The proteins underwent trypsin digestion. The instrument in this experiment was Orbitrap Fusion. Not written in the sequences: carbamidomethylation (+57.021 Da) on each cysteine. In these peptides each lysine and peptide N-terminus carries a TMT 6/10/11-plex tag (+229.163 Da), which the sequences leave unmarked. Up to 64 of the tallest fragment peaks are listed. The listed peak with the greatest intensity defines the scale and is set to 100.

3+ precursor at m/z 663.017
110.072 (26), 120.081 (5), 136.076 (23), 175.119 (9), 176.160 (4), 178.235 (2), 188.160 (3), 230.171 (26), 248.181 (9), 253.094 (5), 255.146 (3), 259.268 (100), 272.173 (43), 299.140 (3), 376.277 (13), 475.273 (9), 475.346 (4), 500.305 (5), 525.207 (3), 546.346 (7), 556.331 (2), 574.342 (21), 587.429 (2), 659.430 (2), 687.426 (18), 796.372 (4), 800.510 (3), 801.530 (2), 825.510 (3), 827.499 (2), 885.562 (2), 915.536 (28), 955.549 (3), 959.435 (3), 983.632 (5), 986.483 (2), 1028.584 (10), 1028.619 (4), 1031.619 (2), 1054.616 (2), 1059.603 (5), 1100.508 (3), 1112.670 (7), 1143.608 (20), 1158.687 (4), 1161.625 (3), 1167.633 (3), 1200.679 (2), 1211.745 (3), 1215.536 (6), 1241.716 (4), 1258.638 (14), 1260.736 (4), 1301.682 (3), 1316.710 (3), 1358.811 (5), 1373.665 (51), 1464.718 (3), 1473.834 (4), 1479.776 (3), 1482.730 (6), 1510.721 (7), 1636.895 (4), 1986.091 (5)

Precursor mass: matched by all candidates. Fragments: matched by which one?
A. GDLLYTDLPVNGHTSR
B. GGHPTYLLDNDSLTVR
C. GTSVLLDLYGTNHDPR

C.

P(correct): 0.99
Explained peaks:
mz,ion
175.12,y1
272.17,y2
796.37,y7
959.44,y8
475.27,b3
574.34,b4
687.43,b5
800.51,b6
915.54,b7
1028.62,b8
255.15,y2-NH3
556.33,b4-H2O
546.35,a4
659.43,a5
110.07,imm(H)
136.08,imm(Y)
230.17,intact tag